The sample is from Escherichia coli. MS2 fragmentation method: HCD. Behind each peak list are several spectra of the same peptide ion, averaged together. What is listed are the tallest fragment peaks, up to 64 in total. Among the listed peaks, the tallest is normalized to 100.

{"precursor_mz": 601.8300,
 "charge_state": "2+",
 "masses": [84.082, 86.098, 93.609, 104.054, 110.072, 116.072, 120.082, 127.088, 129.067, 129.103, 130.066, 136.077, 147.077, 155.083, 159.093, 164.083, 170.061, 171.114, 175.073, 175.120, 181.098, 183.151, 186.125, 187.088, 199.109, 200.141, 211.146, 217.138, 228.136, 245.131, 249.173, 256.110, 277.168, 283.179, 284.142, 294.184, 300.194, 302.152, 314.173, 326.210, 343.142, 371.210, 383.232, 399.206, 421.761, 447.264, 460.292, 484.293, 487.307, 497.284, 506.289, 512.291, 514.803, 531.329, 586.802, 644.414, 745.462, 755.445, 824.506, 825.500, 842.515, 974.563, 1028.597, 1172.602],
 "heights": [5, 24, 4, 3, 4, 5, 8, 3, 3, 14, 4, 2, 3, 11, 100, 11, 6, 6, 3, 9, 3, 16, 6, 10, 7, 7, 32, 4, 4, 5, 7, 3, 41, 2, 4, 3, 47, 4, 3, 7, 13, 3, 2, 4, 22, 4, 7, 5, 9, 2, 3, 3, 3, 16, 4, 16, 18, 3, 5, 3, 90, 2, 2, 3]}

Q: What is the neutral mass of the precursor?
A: (m/z − 1.00728) × 2 = 1201.645 Da.

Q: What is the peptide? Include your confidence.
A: {"SSWPTLATAIR": 0.99}

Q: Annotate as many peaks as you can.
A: 159.093 is Imm-W; 842.515 is y8; 86.098 is Imm-L/I; 421.761 is y8^2; 745.462 is y7; 644.414 is y6; 531.329 is y5; 343.142 is b3-H2O; 175.120 is y1; 199.109 is int PT; 460.292 is y4; 171.114 is int PT-CO; 824.506 is y8-H2O; 284.142 is int WP; 514.803 is y9^2; 506.289 is y9-NH3^2; 181.098 is int PT-H2O; 825.500 is y8-H2O iso1; 175.073 is b2; 147.077 is a2; 1028.597 is y9; 383.232 is int PTLA

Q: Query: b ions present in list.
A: b2.